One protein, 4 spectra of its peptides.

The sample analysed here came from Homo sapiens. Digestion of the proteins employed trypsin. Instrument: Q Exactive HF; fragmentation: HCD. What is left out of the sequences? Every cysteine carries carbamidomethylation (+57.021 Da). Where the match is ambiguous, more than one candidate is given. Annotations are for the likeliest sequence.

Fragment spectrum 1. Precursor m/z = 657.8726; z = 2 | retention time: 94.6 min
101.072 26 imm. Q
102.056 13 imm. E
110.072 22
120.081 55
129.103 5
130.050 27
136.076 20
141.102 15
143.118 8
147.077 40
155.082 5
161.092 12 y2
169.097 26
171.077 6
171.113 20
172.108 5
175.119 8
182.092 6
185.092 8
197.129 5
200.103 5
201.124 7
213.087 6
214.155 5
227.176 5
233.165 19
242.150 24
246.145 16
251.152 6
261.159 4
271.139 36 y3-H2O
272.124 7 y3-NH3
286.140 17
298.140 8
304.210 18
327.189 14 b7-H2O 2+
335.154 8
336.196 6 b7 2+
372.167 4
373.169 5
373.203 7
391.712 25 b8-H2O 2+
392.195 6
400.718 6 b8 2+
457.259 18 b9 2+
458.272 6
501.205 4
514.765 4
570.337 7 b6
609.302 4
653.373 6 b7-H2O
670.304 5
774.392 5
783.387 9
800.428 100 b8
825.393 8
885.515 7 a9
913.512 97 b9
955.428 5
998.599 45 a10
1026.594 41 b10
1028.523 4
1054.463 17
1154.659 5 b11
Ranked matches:
1) RVAGSVTELIQAA [confident, 99%]

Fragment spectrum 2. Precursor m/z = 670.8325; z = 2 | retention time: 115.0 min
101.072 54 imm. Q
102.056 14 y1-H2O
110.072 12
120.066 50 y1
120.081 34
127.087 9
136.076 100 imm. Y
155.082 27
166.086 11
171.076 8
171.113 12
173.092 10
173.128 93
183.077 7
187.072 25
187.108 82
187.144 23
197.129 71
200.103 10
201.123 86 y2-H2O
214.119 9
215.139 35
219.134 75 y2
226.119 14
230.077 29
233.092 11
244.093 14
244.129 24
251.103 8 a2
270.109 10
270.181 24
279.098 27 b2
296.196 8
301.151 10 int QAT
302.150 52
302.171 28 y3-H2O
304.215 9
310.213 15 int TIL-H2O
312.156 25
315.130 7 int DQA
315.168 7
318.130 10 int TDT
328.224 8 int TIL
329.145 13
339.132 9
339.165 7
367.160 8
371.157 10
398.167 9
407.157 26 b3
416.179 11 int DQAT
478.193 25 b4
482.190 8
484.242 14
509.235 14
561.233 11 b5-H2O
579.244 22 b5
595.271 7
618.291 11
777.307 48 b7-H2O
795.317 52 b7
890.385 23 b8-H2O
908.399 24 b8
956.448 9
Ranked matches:
1) YDQATDTILTVT [confident, 99%]

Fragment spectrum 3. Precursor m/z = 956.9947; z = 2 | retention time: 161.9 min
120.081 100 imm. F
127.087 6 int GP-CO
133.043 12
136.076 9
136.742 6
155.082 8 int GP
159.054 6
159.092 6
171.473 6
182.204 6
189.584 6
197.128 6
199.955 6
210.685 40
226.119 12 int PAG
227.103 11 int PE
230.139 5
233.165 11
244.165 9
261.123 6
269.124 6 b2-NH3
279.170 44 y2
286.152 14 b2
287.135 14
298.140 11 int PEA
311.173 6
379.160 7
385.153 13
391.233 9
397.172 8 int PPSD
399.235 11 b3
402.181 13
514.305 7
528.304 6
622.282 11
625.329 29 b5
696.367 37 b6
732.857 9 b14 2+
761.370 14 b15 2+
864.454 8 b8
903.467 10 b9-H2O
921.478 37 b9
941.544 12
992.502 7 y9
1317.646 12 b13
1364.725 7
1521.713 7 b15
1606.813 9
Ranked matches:
1) ERIPEAPAGPPSDFGLFL [confident, 99%]

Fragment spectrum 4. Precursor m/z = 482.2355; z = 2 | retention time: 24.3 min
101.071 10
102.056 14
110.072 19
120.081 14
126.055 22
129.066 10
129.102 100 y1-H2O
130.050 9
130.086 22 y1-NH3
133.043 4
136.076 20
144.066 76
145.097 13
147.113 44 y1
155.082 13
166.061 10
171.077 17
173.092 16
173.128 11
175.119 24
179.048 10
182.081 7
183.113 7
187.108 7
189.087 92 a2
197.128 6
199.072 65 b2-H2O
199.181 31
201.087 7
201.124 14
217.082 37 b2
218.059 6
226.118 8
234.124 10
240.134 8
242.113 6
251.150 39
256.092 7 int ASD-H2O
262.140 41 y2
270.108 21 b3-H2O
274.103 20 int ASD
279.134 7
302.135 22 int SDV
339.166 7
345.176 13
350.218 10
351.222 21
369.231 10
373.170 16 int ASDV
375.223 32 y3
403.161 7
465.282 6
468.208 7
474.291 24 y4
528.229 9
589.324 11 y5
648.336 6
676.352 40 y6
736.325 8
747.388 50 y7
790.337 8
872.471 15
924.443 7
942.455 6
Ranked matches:
1) DTASDVLDK [confident, 99%]

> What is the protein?
Talin-1 (TLN1, Q9Y490).